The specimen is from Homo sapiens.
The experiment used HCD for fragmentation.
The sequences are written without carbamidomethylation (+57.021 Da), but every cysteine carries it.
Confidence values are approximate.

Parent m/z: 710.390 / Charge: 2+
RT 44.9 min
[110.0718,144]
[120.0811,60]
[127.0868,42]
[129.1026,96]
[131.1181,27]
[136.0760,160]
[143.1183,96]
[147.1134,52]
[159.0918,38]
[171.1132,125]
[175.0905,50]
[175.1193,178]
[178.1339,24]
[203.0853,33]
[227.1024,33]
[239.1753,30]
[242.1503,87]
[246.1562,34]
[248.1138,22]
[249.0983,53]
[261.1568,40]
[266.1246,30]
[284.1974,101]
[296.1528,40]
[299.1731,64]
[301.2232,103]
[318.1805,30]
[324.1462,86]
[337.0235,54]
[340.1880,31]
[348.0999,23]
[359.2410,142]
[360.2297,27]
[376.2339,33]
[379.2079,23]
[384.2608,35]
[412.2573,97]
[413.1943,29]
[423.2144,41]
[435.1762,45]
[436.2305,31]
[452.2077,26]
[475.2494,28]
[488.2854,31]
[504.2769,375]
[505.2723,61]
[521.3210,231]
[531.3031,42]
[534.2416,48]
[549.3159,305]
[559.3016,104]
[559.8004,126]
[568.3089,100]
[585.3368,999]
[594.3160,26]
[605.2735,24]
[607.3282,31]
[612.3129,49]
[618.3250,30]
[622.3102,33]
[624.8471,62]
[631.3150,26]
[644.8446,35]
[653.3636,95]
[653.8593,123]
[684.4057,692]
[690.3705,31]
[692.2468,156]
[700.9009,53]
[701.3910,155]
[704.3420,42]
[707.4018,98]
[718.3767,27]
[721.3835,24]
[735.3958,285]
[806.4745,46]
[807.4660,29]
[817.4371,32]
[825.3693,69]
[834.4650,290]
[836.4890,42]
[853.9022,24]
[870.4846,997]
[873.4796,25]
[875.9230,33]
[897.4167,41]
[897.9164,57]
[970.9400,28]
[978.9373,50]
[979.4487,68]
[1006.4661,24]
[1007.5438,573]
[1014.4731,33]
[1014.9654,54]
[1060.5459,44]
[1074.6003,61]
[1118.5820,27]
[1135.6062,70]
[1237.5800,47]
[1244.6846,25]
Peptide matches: {"LGLQHWVPELAR with an M+1 precursor": 0.90}
Modified residues: none; Chemical formula: C66H103N19O16; Calculated mass: 1417.7830 Da; Bonds covered: 11 of 11; From protein: Lactadherin (MFGE8, Q08431); Position in protein: 96-107; Residues whose order the peaks leave open: none
Matched peaks:
110.0718 immonium H
143.1183 a2
159.0918 immonium W
171.1132 b2
175.1193 y1
227.1024 internal PE
242.1503 internal LQ
246.1562 y2
266.1246 internal QH
284.1974 b3
296.1528 internal HW-CO
299.1731 internal GLQ
324.1462 internal HW
340.1880 internal PEL
359.2410 y3
379.2079 internal LQH
384.2608 a4
412.2573 b4
423.2144 internal HWV
436.2305 internal GLQH
452.2077 internal QHW
488.2854 y4
504.2769 y8^2+
521.3210 a5
531.3031 b5-H2O
549.3159 b5
559.3016 y9-H2O^2+
559.8004 y9-H2O^2+ 13C
568.3089 y9^2+
585.3368 y5
624.8471 y10^2+
644.8446 y11-NH3^2+
653.3636 y11^2+
653.8593 y11^2+ 13C
684.4057 y6
700.9009 prec-H2O^2+
701.3910 prec-NH3^2+
707.4018 a6
735.3958 b6
806.4745 a7
817.4371 b7-NH3
834.4650 b7
870.4846 y7
1007.5438 y8
1118.5820 y9-NH3
1135.6062 y9
1244.6846 b11